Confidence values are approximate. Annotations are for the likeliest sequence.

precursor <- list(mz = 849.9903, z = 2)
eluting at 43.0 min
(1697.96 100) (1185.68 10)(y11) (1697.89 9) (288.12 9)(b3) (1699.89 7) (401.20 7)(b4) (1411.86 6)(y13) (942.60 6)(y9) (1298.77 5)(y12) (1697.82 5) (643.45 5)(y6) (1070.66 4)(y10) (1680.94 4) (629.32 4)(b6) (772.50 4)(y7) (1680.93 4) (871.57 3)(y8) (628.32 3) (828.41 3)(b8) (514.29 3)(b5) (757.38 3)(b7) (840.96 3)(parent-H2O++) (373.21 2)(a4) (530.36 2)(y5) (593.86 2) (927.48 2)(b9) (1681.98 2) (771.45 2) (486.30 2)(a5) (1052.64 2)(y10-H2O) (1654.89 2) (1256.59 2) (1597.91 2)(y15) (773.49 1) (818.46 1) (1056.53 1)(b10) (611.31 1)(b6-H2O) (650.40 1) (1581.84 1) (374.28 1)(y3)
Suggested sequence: TGEILDQAVELGVVKK
Est. probability: 0.99
PTMs: none | Elemental formula: C75H131N19O25 | Calculated mass: 1697.9564 Da | Share of listed intensity explained: 38% | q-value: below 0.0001 | Order taken from the database: G2-E3, G12-V13, V14-K16

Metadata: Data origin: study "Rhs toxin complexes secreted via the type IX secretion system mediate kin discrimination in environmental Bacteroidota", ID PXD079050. The sample was obtained from Chryseobacterium nematophagum. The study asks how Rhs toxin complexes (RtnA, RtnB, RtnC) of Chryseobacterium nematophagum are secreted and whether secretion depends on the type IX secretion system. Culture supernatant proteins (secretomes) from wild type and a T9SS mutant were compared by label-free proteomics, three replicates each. Conditions of this sample: material: culture supernatant (secreted proteins); time: overnight culture; extract: TCA precipitation. For digestion, trypsin was used. Mass spectrometer: timsTOF HT.